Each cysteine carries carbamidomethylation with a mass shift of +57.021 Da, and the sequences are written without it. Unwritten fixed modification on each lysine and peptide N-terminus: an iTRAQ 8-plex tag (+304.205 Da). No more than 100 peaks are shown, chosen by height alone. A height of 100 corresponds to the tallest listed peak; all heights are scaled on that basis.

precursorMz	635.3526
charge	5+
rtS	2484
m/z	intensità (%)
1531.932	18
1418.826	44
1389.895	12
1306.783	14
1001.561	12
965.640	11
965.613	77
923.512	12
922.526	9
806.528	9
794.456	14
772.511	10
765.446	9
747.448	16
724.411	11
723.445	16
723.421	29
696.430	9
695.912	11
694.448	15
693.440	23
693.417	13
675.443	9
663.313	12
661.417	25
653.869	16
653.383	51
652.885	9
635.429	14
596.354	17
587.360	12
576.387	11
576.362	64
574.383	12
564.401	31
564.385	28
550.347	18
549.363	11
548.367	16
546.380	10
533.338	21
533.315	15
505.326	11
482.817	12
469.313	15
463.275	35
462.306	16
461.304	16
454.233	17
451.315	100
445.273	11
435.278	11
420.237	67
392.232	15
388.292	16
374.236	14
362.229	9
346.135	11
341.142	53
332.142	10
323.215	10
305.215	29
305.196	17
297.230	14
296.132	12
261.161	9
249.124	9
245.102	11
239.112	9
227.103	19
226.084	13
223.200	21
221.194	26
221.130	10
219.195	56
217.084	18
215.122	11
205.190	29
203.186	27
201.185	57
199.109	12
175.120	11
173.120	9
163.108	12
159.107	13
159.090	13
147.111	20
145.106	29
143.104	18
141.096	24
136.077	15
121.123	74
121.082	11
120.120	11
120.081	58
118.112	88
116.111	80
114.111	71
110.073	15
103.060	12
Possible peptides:
1. DLKPENLLFTDENDNLEIK (99%)
PTMs: only the fixed ones | Molecular formula: C120[13C]21H230N33[15N]3O45 | Calculated monoisotopic mass: 3171.7431 Da | Precursor error: -5.2 ppm | Matched intensity: 36% | Cleavages seen: 11 of 18 | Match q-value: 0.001 | Observed mass: 3171.727 Da | Residues whose order the peaks leave open: P4-E5, F9-N15
Peak assignments: tag reporter 114.11; tag reporter 116.11; tag reporter 118.11; tag reporter 120.12; internal PEN 341.14; b1 420.24; y1 451.32; a2 505.33; b2 533.32; y2 564.40; b5-H2O²⁺ 587.36; b5²⁺ 596.35; b6²⁺ 653.38; y3-H2O 675.44; y3 693.44; y3 13C 694.45; y4 806.53; b3 965.61; b7 1418.83; b8 1531.93

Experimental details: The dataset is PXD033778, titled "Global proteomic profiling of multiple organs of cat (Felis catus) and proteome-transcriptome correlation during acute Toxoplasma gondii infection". The specimen is from Felis catus. Experimental condition: time: 7 days post-infection. The enzyme used for digestion was trypsin. Mass spectrometer: TripleTOF 5600.